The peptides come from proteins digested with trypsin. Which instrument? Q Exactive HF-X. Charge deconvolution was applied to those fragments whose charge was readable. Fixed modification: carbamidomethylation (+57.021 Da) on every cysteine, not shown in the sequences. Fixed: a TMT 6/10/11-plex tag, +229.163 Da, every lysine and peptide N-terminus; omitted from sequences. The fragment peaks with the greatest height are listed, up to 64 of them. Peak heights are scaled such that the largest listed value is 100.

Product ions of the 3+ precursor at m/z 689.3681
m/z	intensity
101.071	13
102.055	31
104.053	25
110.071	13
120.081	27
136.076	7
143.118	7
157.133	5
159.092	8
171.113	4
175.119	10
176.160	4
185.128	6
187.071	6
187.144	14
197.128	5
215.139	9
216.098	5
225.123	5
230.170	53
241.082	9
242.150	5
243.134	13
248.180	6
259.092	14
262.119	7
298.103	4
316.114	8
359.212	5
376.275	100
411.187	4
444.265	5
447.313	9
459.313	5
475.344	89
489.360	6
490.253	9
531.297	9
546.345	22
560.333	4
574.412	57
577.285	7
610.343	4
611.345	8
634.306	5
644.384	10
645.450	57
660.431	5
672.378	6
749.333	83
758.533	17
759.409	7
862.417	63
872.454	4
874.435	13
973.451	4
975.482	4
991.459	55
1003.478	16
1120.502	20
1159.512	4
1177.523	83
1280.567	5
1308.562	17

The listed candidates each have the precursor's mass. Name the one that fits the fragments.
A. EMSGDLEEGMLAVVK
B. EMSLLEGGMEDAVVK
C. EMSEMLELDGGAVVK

A. Matching the b and y ions to the spectrum gives 15 for A, 7 for B and 7 for C.

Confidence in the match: confident, 99%
Labelled peaks: 102.06 (immonium E); 104.05 (immonium M); 143.12 (int AV-CO); 157.13 (int LA-CO); 171.11 (int AV); 185.13 (int LA); 187.07 (int EG); 215.14 (int LE-CO); 225.12 (int LE-H2O); 230.17 (intact tag); 241.08 (int EE-H2O); 243.13 (int LE); 259.09 (int EE); 298.10 (int EEG-H2O); 316.11 (int EEG); 359.21 (b1); 376.28 (y1); 475.34 (y2); 490.25 (b2); 574.41 (y3); 577.29 (b3); 634.31 (b4); 645.45 (y4); 749.33 (b5); 758.53 (y5); 862.42 (b6); 973.45 (b7-H2O); 991.46 (b7); 1120.50 (b8); 1159.51 (b9-H2O); 1177.52 (b9); 1280.57 (a10); 1308.56 (b10)